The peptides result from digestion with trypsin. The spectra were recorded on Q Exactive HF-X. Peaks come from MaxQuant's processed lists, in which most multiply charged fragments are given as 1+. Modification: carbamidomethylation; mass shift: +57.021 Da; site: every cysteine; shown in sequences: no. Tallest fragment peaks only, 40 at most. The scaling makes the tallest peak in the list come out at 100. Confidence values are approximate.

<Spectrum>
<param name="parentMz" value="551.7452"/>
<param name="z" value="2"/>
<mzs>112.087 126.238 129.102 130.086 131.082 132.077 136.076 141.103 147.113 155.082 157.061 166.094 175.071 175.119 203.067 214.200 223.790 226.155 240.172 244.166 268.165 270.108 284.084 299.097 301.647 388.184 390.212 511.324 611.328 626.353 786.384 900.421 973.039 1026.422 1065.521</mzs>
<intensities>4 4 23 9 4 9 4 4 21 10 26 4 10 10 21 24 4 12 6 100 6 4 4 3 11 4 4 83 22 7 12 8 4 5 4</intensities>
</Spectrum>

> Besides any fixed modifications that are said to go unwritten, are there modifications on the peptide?
None.

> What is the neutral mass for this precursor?
In daltons, 1101.476, from (m/z − 1.00728) × 2.

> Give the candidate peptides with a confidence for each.
SDNCDPGLPK - secure, 99%

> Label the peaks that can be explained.
129.102 → y1-H2O
130.086 → y1-NH3
147.113 → y1
155.082 → internal-PG
175.071 → a2
203.067 → b2
226.155 → y2-H2O
244.166 → y2
268.165 → internal-PGL
270.108 → internal-DPG
299.097 → b3-H2O
511.324 → y5
626.353 → y6
786.384 → y7
900.421 → y8